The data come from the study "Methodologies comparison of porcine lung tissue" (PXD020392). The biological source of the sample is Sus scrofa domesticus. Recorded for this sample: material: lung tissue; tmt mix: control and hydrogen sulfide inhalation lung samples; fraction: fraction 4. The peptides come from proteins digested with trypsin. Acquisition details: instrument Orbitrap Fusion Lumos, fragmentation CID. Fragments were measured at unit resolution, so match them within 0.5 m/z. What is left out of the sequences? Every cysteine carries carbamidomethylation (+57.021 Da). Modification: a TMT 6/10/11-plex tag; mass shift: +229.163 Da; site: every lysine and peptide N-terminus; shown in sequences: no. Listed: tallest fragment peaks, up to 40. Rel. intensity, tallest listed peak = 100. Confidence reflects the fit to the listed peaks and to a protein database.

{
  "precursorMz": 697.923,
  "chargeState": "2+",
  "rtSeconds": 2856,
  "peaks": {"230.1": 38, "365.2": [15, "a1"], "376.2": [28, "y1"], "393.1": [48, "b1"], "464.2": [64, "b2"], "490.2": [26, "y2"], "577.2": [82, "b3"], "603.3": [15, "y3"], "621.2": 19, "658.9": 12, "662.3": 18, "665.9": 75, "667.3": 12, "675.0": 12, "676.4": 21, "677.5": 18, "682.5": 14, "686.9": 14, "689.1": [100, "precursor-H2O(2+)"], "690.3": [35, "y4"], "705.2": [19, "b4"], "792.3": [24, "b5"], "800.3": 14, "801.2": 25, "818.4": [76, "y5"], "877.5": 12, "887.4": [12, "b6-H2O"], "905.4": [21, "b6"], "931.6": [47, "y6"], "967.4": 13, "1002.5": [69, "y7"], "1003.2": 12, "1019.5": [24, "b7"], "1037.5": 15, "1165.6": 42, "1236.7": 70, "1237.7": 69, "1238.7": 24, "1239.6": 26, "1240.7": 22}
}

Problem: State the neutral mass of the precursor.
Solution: 1393.831 Da, from (m/z − 1.00728) × 2.

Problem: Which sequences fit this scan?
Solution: YAIQSLNK 99%

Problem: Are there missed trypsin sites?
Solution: None were missed.

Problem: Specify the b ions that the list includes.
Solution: b1, b2, b3, b4, b5, b6 and b7.

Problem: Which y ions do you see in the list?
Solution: y1, y2, y3, y4, y5, y6 and y7.